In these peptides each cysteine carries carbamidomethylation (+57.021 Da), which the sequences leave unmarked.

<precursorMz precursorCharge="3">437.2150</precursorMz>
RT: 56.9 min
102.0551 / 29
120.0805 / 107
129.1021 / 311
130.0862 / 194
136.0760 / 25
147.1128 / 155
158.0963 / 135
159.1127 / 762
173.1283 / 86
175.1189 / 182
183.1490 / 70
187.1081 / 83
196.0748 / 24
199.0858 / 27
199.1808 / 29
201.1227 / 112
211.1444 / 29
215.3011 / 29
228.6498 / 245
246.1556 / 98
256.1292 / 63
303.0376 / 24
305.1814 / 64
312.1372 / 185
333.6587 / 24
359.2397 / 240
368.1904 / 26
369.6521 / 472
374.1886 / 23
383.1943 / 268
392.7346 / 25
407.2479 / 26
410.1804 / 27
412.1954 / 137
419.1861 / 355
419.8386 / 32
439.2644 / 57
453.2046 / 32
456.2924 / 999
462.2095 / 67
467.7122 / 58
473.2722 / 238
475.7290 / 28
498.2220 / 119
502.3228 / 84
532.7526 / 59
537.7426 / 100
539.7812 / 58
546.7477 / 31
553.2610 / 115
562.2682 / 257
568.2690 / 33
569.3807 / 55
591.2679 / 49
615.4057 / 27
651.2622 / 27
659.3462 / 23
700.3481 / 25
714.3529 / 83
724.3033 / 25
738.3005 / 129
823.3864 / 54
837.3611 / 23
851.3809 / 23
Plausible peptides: {"SVSLPSLDPASAK + a calcium ion in place of two protons (+37.947 Da) (site open)": "40%"}
Fragment matches: 147.1128 -> y1, 305.1814 -> y3, 473.2722 -> y5, 462.2095 -> y9++, 562.2682 -> y11++, 187.1081 -> b2, 837.3611 -> b8, 129.1021 -> y1-H2O, 130.0862 -> y1-NH3, 201.1227 -> y2-NH3, 453.2046 -> y9-H2O++, 553.2610 -> y11-H2O++, 256.1292 -> b3-H2O, 159.1127 -> a2

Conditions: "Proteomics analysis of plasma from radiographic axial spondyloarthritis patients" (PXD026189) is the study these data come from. Derived from Homo sapiens. The sample: material: depleted plasma; time: baseline; treatment: none (pre-treatment); clinical group: axial spondyloarthritis, responder. Proteins were subjected to digestion with trypsin. The peptides were measured on Q Exactive HF.